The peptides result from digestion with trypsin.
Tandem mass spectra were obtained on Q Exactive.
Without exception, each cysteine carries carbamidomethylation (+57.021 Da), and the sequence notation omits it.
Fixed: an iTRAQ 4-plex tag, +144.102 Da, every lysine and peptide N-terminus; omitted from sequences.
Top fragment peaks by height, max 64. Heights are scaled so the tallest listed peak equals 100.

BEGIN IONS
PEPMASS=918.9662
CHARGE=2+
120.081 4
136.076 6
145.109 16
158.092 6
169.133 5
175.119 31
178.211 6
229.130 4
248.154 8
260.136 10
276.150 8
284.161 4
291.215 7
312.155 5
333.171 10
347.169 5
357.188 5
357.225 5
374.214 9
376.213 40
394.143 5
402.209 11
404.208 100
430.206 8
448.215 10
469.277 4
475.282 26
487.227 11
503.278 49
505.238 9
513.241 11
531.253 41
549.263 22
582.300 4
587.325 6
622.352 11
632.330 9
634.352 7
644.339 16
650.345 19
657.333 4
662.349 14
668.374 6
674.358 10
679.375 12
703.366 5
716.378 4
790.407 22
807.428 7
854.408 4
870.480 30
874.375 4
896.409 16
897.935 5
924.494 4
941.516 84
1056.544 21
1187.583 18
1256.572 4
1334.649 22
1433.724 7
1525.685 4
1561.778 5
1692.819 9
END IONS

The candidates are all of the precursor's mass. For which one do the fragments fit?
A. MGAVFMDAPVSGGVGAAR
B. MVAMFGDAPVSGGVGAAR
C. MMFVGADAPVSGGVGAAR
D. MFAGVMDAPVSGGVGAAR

Selected: A, MGAVFMDAPVSGGVGAAR. Looking at matched b and y ions, we get 17 for A, 10 for B, 10 for C and 12 for D.

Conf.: confident, 99%
Labelled peaks: 404.21: b3; 941.52: y11; 503.28: b4; 376.21: a3; 175.12: y1; 870.48: y10; 475.28: a4; 1334.65: y14; 1056.54: y12; 650.35: b5; 1187.58: y13; 896.41: b7; 145.11: whole tag; 622.35: a5; 333.17: b2; 674.36: y8; 374.21: y4; 632.33: b5-H2O; 248.15: a1; 276.15: b1; 1433.72: y15; 158.09: y1-NH3; 587.33: y7; 357.19: y4-NH3; 394.14: FMD internal; 1561.78: y17; 120.08: immonium F; 284.16: PVS internal; 657.33: y8-NH3; 924.49: y11-NH3; 229.13: y2-NH3